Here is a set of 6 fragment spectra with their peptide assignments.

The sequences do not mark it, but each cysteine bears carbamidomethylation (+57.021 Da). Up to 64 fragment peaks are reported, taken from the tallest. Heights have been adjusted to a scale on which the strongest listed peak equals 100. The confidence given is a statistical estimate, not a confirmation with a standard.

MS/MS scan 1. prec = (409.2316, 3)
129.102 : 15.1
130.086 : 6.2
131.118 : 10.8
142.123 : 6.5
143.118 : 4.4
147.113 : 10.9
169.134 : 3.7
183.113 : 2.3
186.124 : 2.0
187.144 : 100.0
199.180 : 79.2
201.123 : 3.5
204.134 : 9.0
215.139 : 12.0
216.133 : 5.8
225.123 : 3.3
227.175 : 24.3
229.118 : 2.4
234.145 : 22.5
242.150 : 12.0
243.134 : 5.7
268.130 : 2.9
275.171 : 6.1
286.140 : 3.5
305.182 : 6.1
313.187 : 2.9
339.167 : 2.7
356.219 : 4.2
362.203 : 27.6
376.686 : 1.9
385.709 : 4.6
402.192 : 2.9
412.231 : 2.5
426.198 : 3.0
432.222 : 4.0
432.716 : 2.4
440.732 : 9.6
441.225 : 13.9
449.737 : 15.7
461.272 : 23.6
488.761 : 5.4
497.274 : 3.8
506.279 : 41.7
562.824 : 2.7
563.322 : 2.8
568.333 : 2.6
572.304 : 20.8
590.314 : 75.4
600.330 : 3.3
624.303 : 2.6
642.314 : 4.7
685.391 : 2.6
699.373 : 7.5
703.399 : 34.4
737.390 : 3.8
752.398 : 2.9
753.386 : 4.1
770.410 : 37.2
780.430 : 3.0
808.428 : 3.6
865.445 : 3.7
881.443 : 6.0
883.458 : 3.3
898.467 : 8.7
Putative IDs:
1) TILQAMRHAGK (very high)
Bonds covered: 10 of 10
Species: Trichoplusia ni
Neutral mass: 1224.673 Da
Annotation:
mz,ion
187.14,a2
506.28,y9(2+)
770.41,y7
449.74,y8(2+)
129.10,y1-H2O
441.23,y8-NH3(2+)
215.14,b2
147.11,y1
204.13,y2
898.47,y8
699.37,y6
130.09,y1-NH3
275.17,y3
881.44,y8-NH3
385.71,y7(2+)
753.39,y7-NH3
313.19,internal LQA
563.32,y10(2+) M+1
562.82,y10(2+)
568.33,y5
412.23,y4
186.12,y2-H2O

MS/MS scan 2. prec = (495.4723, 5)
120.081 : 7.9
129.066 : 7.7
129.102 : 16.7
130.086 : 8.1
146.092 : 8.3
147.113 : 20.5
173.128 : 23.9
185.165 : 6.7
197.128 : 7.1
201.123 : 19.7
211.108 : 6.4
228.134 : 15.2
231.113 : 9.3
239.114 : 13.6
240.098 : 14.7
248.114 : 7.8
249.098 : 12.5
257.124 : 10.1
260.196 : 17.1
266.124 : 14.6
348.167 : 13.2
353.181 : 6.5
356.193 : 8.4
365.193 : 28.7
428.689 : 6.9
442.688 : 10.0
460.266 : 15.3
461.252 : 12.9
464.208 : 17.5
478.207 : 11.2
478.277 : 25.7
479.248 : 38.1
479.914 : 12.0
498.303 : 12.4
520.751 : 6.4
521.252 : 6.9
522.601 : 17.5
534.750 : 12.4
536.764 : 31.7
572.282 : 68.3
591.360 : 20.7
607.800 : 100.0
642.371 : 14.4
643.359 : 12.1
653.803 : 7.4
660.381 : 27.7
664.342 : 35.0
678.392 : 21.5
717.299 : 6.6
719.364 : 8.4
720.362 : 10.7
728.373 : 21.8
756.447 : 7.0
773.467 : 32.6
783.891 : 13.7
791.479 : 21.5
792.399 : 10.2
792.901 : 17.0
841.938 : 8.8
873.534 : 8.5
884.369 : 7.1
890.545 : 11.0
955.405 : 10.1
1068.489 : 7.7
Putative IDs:
1) QHVLLSLVQQLAADMGRDTHLK (very high)
Bonds covered: 16 of 21
Species: Trichoplusia ni
Neutral mass: 2472.325 Da
Annotation:
mz,ion
607.80,y11(2+)
572.28,y10(2+)
479.25,y8(2+)
664.34,y12(2+)
773.47,b7-H2O
536.76,y9(2+)
365.19,b3
660.38,b6-H2O
478.28,b4
173.13,internal LS-CO
728.37,y13(2+)
791.48,b7
678.39,b6
591.36,b5
147.11,y1
201.12,internal LS
260.20,y2
792.90,y14(2+) M+1
129.10,y1-H2O
460.27,b4-H2O
228.13,internal VQ
266.12,b2
783.89,y14-NH3(2+)
239.11,internal TH
348.17,b3-NH3
461.25,b4-NH3
249.10,b2-NH3
498.30,y4
890.55,b8
792.40,y14(2+)
257.12,internal QQ
841.94,y15(2+)
356.19,internal VQQ
719.36,y13-H2O(2+)
130.09,y1-NH3
248.11,b2-H2O

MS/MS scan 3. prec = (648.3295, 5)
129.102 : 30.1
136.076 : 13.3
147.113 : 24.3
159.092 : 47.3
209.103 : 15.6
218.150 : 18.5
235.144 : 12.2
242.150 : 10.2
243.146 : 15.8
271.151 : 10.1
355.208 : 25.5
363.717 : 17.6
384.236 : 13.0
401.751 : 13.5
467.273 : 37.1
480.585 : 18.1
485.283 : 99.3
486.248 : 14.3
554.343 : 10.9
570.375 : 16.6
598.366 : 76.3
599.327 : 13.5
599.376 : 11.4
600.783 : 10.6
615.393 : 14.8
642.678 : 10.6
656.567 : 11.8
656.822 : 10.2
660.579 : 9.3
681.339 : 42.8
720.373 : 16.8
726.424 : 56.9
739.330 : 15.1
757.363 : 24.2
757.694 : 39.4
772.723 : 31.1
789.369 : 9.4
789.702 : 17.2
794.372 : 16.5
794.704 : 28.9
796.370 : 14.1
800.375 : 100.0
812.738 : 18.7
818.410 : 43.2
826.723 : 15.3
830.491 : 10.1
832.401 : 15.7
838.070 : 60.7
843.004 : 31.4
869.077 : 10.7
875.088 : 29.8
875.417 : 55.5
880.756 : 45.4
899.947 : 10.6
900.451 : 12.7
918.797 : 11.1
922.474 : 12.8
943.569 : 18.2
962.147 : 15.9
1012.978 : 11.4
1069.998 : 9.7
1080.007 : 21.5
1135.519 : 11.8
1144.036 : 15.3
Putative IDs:
1) NRLTIQIENDMRQGEVRFDHWLMHAK (very high)
Bonds covered: 15 of 25
Species: Trichoplusia ni
Neutral mass: 3236.611 Da
Annotation:
mz,ion
800.38,y19(3+)
485.28,b4
598.37,b5
838.07,y20(3+)
726.42,b6
159.09,Imm-W
880.76,y21(3+)
818.41,b20(3+)
757.69,y18(3+) M+1
467.27,b4-H2O
772.72,b19(3+)
129.10,y1-H2O
355.21,y3
147.11,y1
757.36,y18(3+)
218.15,y2
480.59,y11(3+)
363.72,b6(2+)
720.37,y11(2+)
570.38,a5
243.15,b4(2+)
209.10,internal HA
486.25,y4
599.33,y5
384.24,b3
922.47,y7
900.45,b15(2+) M+1
899.95,b15(2+)
242.15,internal IQ
271.15,b2
1070.00,y17-NH3(2+)

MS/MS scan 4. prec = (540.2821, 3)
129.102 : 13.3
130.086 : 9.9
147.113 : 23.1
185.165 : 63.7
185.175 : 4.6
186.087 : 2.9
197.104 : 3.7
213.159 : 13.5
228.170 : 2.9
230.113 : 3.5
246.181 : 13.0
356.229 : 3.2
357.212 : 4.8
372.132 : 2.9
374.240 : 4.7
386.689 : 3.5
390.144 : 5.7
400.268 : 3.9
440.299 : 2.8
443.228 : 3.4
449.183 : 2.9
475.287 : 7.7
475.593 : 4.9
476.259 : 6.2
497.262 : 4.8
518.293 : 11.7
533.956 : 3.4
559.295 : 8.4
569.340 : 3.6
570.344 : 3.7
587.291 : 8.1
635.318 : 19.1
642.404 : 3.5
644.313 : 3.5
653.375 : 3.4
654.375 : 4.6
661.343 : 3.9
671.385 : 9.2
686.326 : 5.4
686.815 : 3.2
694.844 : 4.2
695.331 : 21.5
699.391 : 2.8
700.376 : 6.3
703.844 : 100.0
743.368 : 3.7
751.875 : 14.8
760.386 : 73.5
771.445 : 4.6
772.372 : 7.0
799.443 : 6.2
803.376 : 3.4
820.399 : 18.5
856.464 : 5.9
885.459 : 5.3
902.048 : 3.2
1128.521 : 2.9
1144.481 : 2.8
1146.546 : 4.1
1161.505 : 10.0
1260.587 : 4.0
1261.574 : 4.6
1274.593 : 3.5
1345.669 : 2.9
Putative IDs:
1) VLGRTGSQGQCTQVK (very high)
Bonds covered: 10 of 14
Species: Trichoplusia ni
Neutral mass: 1617.824 Da
Annotation:
mz,ion
703.84,y13(2+)
760.39,y14(2+)
185.17,a2
147.11,y1
695.33,y13-NH3(2+)
635.32,y5
820.40,y7
751.88,y14-NH3(2+)
213.16,b2
129.10,y1-H2O
246.18,y2
130.09,y1-NH3
671.39,b7
475.29,y4
799.44,b8
856.46,b9
390.14,internal QCT
357.21,y3-NH3
374.24,y3
771.45,a8
694.84,y13-H2O(2+)
230.11,internal TQ
803.38,y7-NH3
653.38,b7-H2O
356.23,y3-H2O
186.09,internal QG
228.17,y2-H2O
372.13,internal QCT-H2O

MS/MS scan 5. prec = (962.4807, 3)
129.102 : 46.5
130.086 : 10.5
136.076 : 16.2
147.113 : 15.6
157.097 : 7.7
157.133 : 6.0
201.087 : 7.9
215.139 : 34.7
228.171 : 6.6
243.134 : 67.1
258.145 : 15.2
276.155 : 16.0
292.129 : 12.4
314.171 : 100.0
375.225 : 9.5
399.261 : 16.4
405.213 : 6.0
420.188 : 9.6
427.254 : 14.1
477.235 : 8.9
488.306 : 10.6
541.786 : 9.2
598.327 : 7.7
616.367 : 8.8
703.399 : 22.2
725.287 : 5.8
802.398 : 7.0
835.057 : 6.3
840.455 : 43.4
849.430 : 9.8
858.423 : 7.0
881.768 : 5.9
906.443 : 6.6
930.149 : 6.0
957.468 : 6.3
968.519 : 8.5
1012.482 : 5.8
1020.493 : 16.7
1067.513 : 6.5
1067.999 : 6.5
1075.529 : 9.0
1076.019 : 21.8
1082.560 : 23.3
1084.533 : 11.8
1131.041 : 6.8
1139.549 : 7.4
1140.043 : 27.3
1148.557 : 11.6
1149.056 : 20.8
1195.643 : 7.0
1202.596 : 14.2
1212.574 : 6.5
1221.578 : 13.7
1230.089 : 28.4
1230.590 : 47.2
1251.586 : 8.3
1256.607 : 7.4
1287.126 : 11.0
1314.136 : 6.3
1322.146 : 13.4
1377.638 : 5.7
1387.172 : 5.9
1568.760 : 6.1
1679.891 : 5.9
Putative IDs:
1) LEALYQQLDDKDEEINQHSQLVEK (very high)
Bonds covered: 18 of 23
Species: Trichoplusia ni
Neutral mass: 2884.420 Da
Annotation:
mz,ion
314.17,b3
243.13,b2
1230.59,y20(2+) M+1
129.10,y1-H2O
840.46,y7
215.14,a2
1230.09,y20(2+)
1140.04,y19-NH3(2+)
1082.56,y9
703.40,y6
1076.02,y18-NH3(2+)
1149.06,y19(2+) M+1
1020.49,y17(2+)
399.26,a4
136.08,Imm-Y
276.16,y2
147.11,y1
258.15,y2-H2O
427.25,b4
1221.58,y20-NH3(2+)
1322.15,y22(2+)
292.13,internal YQ
1084.53,y18(2+)
1148.56,y19(2+)
488.31,y4
130.09,y1-NH3
420.19,internal YQQ
375.23,y3
541.79,y9(2+)
1075.53,y18-H2O(2+)
477.24,internal EALY
616.37,y5
968.52,y8
201.09,internal EA
598.33,y10(2+)
1139.55,y19-H2O(2+)
1195.64,y10
906.44,y15(2+)
1568.76,y13
405.21,internal LYQ
881.77,y22(3+)

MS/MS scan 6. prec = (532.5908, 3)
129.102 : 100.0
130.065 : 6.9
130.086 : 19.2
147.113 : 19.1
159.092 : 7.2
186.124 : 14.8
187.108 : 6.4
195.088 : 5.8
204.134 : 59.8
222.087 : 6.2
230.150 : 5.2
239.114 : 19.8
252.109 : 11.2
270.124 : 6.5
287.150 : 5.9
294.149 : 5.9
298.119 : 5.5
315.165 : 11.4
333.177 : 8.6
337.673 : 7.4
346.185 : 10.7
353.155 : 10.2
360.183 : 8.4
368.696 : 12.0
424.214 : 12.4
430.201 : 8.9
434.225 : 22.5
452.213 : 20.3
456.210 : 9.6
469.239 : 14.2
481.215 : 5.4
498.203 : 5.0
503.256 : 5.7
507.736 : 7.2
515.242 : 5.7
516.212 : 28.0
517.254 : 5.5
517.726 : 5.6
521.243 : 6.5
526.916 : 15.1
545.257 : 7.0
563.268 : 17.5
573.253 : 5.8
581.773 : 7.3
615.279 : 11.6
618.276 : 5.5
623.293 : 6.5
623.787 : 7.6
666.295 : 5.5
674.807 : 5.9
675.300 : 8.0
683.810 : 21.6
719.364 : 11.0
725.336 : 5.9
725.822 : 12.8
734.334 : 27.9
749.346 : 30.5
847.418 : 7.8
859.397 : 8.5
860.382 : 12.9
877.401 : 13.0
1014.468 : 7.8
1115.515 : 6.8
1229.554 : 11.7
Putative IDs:
1) KTHNTHQWETEGK (very high)
Bonds covered: 12 of 12
Species: Trichoplusia ni
Neutral mass: 1594.751 Da
Annotation:
mz,ion
129.10,y1-H2O
204.13,y2
749.35,y6
734.33,y12(2+)
434.23,y4
683.81,y11(2+)
239.11,internal TH
130.09,y1-NH3
147.11,y1
563.27,y5
526.92,precursor-NH3(3+)
186.12,y2-H2O
877.40,y7
860.38,y7-NH3
725.82,y12-NH3(2+)
424.21,b7(2+)
1229.55,y10
615.28,y10(2+)
315.17,y3-H2O
252.11,internal HN
719.36,b6
353.16,internal THN
456.21,y11(3+)
430.20,y7-H2O(2+)
333.18,y3
859.40,y7-H2O
360.18,b6(2+)
675.30,y11-NH3(2+)
847.42,b7
1014.47,y8
623.79,b10-NH3(2+)
581.77,b9(2+)
159.09,Imm-W
507.74,y8(2+)
545.26,y5-H2O
1115.52,y9
623.29,b10-H2O(2+)
187.11,y2-NH3
725.34,b12(2+)
674.81,y11-H2O(2+)
517.25,b8(2+)
481.22,internal NTHQ
230.15,b2

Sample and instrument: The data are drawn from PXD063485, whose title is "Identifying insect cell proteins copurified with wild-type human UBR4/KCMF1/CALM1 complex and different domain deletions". Sample origin: Trichoplusia ni. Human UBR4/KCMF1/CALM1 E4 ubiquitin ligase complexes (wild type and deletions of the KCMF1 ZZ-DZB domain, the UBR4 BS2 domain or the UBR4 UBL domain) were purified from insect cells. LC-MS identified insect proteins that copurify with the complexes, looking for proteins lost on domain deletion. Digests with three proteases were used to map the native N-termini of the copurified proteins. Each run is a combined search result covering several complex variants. Protein cleavage by trypsin. MS2 spectra: HCD, acquired on Orbitrap Exploris 480.